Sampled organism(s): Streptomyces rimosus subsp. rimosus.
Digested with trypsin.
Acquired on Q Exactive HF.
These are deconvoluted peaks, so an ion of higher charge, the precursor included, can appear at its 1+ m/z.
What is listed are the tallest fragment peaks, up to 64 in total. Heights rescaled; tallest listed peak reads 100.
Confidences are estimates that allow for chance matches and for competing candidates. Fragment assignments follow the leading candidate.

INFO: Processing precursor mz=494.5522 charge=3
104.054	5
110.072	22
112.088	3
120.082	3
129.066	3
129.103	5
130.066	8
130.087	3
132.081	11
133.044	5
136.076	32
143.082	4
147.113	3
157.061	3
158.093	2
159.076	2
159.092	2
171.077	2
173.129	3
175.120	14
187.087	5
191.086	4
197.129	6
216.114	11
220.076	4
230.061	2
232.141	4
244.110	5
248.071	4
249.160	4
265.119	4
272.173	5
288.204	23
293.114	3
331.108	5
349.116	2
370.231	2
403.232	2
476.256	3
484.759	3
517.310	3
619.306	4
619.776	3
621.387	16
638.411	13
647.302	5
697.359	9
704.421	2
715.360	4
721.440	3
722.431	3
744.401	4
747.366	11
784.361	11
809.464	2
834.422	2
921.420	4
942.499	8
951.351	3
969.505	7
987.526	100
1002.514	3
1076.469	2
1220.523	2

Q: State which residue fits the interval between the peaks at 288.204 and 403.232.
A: Gap: 115.028 | Match: aspartate (D) | Residue mass: 115.027

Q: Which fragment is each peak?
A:
mz,ion
110.072,imm. H
112.088,imm. R-17
158.093,y1-17
159.092,imm. W
175.120,y1
216.114,a2
244.110,b2
288.204,y2
403.232,y3
619.776,y10(2+)
647.302,y5
784.361,y6
921.420,y7
1220.523,y10-18

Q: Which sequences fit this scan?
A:
#1 GWTTDHHEDDLR (prob. 99%)

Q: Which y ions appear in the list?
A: y1, y2, y3, y5, y6, y7 and y10.